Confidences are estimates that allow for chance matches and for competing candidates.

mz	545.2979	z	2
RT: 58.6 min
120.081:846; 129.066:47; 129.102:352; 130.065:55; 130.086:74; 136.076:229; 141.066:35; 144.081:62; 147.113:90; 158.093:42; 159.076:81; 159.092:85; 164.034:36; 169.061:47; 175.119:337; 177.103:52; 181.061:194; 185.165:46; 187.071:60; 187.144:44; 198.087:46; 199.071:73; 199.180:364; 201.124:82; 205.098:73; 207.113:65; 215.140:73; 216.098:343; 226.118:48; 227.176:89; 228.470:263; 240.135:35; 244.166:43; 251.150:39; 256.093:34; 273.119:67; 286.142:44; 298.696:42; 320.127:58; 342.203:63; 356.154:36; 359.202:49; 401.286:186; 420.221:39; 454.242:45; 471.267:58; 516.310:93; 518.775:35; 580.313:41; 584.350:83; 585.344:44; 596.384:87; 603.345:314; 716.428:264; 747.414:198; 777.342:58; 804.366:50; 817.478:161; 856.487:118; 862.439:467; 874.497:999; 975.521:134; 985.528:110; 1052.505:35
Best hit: SQGTLSDLLR, confident, 99%
PTMs: none; Calculated monoisotopic mass: 1088.5826 Da; Precursor mass error: -1.2 ppm; Intensity explained: 39%; Precursor neutral mass: 1088.581 Da
Ion assignments:
120.081:846 [?]; 129.066:47 [?]; 129.102:352 [?]; 130.065:55 [?]; 130.086:74 [?]; 136.076:229 [?]; 141.066:35 [?]; 144.081:62 [?]; 147.113:90 [?]; 158.093:42 [y1-17]; 159.076:81 [?]; 159.092:85 [?]; 164.034:36 [?]; 169.061:47 [?]; 175.119:337 [y1]; 177.103:52 [?]; 181.061:194 [?]; 185.165:46 [?]; 187.071:60 [?]; 187.144:44 [?]; 198.087:46 [b2-18]; 199.071:73 [b2-17]; 199.180:364 [?]; 201.124:82 [?]; 205.098:73 [?]; 207.113:65 [?]; 215.140:73 [?]; 216.098:343 [b2]; 226.118:48 [?]; 227.176:89 [?]; 228.470:263 [?]; 240.135:35 [?]; 244.166:43 [?]; 251.150:39 [?]; 256.093:34 [b3-17]; 273.119:67 [b3]; 286.142:44 [?]; 298.696:42 [?]; 320.127:58 [?]; 342.203:63 [int. DLL]; 356.154:36 [b4-18]; 359.202:49 [?]; 401.286:186 [y3]; 420.221:39 [?]; 454.242:45 [?]; 471.267:58 [?]; 516.310:93 [y4]; 518.775:35 [?]; 580.313:41 [?]; 584.350:83 [?]; 585.344:44 [?]; 596.384:87 [?]; 603.345:314 [y5]; 716.428:264 [y6]; 747.414:198 [?]; 777.342:58 [?]; 804.366:50 [?]; 817.478:161 [y7]; 856.487:118 [y8-18]; 862.439:467 [?]; 874.497:999 [y8]; 975.521:134 [?]; 985.528:110 [y9-17]; 1052.505:35 [?]

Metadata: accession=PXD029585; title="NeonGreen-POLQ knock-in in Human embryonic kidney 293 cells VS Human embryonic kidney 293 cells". Taxon: Homo sapiens. Sample details: strain: HEK-293T; material: nuclear extract; extract: mNeonGreen-Trap immunoprecipitation. The protein sample was treated with trypsin for digestion. Peptides were fragmented with HCD and the spectra were recorded on Orbitrap Exploris 480.